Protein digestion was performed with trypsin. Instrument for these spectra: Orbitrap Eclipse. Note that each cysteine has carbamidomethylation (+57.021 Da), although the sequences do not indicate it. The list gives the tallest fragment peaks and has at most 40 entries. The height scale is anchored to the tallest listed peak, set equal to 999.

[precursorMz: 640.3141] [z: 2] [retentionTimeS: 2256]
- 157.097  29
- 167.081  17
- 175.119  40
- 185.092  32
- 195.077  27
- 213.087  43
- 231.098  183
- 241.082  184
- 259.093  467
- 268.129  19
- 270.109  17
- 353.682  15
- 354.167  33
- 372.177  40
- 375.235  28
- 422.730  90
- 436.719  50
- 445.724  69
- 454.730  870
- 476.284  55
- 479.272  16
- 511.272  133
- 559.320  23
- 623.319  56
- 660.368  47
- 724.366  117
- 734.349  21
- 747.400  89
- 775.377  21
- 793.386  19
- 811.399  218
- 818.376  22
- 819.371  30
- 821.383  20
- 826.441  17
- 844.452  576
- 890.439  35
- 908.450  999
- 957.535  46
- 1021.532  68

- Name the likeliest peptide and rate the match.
  EELPSTM(+15.99)TSIR (confidence 0.99)

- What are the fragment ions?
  [(175.119, "y1 +R"), (375.235, "y3 +SI"), (476.284, "y4 +T"), (623.319, "y5 +M(+15.99)"), (724.366, "y6 +T"), (811.399, "y7 +S"), (908.450, "y8 +P"), (454.730, "y8 2+"), (1021.532, "y9 +L"), (511.272, "y9 2+"), (259.093, "b2 +EE"), (372.177, "b3 +L"), (559.320, "y5-CH4SO"), (660.368, "y6-CH4SO"), (353.682, "y6-H2O 2+"), (747.400, "y7-CH4SO"), (793.386, "y7-H2O"), (844.452, "y8-CH4SO"), (890.439, "y8-H2O"), (422.730, "y8-CH4SO 2+"), (445.724, "y8-H2O 2+"), (957.535, "y9-CH4SO"), (479.272, "y9-CH4SO 2+"), (241.082, "b2-H2O"), (354.167, "b3-H2O"), (231.098, "a2"), (157.097, "int. PS-CO"), (167.081, "int. PS-H2O"), (185.092, "int. PS")]

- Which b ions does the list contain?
  b2 and b3.

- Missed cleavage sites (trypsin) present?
  Zero missed sites.

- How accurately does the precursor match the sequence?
  Referenced to the computed m/z of 640.3136, the error is +0.8 ppm.

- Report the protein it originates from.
  Uncharacterized protein (KIW84_073813, A0A9D4ZW25, Pisum sativum), residues 143 to 153.